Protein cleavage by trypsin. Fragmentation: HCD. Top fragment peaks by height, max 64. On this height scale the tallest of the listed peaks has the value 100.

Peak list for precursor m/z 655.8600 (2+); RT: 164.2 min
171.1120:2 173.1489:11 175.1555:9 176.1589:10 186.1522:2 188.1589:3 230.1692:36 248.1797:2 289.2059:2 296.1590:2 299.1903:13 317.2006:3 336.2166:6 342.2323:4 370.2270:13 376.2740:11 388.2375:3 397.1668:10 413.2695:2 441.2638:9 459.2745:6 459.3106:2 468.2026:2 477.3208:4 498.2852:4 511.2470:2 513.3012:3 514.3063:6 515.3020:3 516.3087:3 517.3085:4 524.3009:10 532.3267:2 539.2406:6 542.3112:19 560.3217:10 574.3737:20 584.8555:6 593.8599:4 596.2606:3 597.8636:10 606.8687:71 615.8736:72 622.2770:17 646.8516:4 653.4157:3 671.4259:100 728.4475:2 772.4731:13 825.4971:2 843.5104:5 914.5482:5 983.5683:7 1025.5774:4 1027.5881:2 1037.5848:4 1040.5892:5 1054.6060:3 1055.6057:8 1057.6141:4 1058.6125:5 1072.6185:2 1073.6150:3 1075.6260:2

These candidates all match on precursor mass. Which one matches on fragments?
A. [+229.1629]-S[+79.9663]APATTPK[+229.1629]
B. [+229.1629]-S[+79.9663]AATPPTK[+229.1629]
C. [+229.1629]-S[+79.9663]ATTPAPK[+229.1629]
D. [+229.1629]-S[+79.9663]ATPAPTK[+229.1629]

B

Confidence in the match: high, 99%
Assignments:
m/z 230.1692: cleaved tag
m/z 296.1590: TPP internal
m/z 336.2166: y4(2+)
m/z 370.2270: b2-H3PO4
m/z 376.2740: y1
m/z 397.1668: b1
m/z 441.2638: b3-H3PO4
m/z 459.3106: y2-H2O
m/z 468.2026: b2
m/z 477.3208: y2
m/z 511.2470: a3
m/z 539.2406: b3
m/z 542.3112: b4-H3PO4
m/z 574.3737: y3
m/z 606.8687: prec-H3PO4(2+)
m/z 622.2770: b4-H2O
m/z 646.8516: prec-H2O(2+)
m/z 653.4157: y4-H2O
m/z 671.4259: y4
m/z 772.4731: y5
m/z 825.4971: y6-H2O
m/z 843.5104: y6
m/z 914.5482: y7